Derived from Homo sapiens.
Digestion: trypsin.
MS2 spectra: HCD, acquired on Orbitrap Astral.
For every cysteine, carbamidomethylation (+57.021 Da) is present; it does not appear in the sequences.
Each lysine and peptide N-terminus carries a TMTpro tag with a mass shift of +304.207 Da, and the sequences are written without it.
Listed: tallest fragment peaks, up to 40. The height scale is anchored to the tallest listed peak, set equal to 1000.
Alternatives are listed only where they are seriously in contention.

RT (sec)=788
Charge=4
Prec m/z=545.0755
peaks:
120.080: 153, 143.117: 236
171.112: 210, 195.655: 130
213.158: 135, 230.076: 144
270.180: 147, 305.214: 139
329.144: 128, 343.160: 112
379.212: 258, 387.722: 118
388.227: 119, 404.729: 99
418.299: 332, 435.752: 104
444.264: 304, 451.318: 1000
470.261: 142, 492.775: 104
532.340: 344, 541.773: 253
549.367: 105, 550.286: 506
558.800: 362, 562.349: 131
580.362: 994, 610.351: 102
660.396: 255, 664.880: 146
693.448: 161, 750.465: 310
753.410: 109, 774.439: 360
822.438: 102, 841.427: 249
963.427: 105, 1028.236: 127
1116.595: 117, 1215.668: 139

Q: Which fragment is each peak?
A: 143.117 -> int(GL-CO) | 171.112 -> int(GL) | 213.158 -> int(VL) | 230.076 -> int(ND) | 270.180 -> int(LVG) | 305.214 -> tag ion | 329.144 -> int(NDV) | 343.160 -> int(LND) | 418.299 -> b1 | 451.318 -> y1 | 532.340 -> b2 | 562.349 -> y2-H2O | 580.362 -> y2 | 660.396 -> b3 | 693.448 -> y3 | 750.465 -> y4 | 774.439 -> b4 | 1116.595 -> b7 | 1215.668 -> b8

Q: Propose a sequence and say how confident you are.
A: LNQNLNDVLVGLEK
Confidence: confident, 99%

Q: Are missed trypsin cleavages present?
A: No missed sites.

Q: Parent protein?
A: Myc box-dependent-interacting protein 1 (BIN1, O00499), residues 259 to 272.